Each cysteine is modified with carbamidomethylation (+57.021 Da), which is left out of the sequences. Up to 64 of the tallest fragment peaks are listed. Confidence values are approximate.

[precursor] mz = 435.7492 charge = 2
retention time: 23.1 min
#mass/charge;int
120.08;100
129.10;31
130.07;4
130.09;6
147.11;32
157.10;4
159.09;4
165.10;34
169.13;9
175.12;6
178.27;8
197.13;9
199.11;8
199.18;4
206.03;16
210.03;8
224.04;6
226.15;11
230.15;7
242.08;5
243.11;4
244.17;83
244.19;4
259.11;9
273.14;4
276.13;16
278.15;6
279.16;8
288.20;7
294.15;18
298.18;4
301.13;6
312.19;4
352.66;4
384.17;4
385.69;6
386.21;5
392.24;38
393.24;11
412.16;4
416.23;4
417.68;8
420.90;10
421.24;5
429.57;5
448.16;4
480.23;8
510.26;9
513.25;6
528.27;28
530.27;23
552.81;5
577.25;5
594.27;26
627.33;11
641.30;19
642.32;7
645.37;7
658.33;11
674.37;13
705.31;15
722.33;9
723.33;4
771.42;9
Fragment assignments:
147.11,y(1)
244.17,y(2)
674.37,y(6)
771.42,y(7)
386.21,y(7) 2+
197.13,b(2)
298.18,b(3)
627.33,b(6)
129.10,y(1)-H2O
130.09,y(1)-NH3
226.15,y(2)-H2O
169.13,a(2)
312.19,PTI internal
528.27,PTITD internal
Best hit: VPTITDPK - 0.98
Elemental formula: C39H67N9O13
Calculated monoisotopic mass: 869.4858 Da
Mass error: -2.3 ppm
Bonds covered: 5 of 7
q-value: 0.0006
Observed mass: 869.484 Da

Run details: Organism(s): Mus musculus. Conditions of this sample: material: testis; time: adult; extract: 80S ribosome (monosome) proteins. Cleavage enzyme: trypsin. The spectra come from Orbitrap Fusion Lumos, and fragmentation was by HCD.